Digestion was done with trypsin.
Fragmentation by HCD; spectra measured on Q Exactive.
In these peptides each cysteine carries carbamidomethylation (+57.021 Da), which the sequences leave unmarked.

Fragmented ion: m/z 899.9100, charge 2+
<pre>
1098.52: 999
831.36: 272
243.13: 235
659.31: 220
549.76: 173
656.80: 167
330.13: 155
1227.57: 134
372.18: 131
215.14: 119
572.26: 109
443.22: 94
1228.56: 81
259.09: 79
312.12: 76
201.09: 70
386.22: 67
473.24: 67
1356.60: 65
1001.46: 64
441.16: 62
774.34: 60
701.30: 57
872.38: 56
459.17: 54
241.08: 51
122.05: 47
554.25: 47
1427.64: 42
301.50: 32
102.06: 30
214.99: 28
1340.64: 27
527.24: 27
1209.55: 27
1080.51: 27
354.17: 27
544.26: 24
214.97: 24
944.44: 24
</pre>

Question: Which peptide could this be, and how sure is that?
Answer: LEEAEEPGLGDGESPNR 99%

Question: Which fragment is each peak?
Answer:
ion	m/z
y11	1098.52
y8	831.36
b2	243.13
y6	659.31
y11 2+	549.76
internal-EEA	330.13
y12	1227.57
b3	372.18
a2	215.14
b5	572.26
b4	443.22
internal-EE	259.09
internal-EEA-H2O	312.12
internal-EA	201.09
y3	386.22
y4	473.24
y13	1356.60
y10	1001.46
y7	774.34
b6	701.30
internal-EEAE	459.17
internal-EE-H2O	241.08
b5-H2O	554.25
y14	1427.64
E immonium	102.06
y12-H2O	1209.55
y11-H2O	1080.51
b3-H2O	354.17
a5	544.26
y9	944.44

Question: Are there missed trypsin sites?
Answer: No, none.